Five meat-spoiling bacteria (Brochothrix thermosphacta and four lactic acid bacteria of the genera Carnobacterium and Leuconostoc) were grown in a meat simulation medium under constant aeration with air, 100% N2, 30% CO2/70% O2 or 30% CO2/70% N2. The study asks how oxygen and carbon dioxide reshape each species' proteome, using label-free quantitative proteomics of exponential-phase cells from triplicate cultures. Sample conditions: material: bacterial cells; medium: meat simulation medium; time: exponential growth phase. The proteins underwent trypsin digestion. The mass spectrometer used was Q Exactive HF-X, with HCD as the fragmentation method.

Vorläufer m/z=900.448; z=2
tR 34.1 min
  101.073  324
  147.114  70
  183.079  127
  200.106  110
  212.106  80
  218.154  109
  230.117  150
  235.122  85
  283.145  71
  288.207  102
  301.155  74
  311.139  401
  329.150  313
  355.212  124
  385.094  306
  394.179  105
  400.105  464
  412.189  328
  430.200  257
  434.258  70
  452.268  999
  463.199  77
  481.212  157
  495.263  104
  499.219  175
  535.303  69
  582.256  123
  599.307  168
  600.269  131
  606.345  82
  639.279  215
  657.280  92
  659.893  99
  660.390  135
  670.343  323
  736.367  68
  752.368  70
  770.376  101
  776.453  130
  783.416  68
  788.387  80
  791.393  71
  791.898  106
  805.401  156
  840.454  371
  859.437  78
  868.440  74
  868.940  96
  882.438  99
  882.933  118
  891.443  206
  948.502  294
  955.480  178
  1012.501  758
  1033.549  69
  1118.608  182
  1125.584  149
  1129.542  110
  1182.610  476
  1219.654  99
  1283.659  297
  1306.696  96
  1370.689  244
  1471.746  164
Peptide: EAQTSTGLGDGIAM[+15.9949]PHAK
Conf.: 99%
Share of listed intensity explained: 76%; Bonds covered: 15 of 17; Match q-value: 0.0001; Precursor neutral mass: 1798.881 Da; Residues whose order the peaks leave open: E1-Q3
Peak assignments: 101.073 is Q immonium, 147.114 is y1, 183.079 is b2-H2O, 200.106 is int AQ, 212.106 is int QT-H2O, 218.154 is y2, 230.117 is int QT, 235.122 is int PH, 301.155 is a3, 311.139 is b3-H2O, 329.150 is b3, 355.212 is y3, 412.189 is b4-H2O, 430.200 is b4, 434.258 is y4-H2O, 452.268 is y4, 499.219 is b5-H2O, 535.303 is y5-CH4SO, 599.307 is y5, 600.269 is b6-H2O, 606.345 is y6-CH4SO, 670.343 is y6, 736.367 is y15++, 770.376 is b8-H2O, 776.453 is y8-CH4SO, 783.416 is y7, 788.387 is b8, 791.393 is y16-H2O++, 791.898 is y16-NH3++, 840.454 is y8, 868.440 is prec-CH4SO++, 868.940 is prec-CH4SO++ M+1, 891.443 is prec-H2O++, 948.502 is y10-CH4SO, 955.480 is y9, 1012.501 is y10, 1118.608 is y12-CH4SO, 1125.584 is y11, 1182.610 is y12, 1219.654 is y13-CH4SO, 1283.659 is y13, 1306.696 is y14-CH4SO, 1370.689 is y14, 1471.746 is y15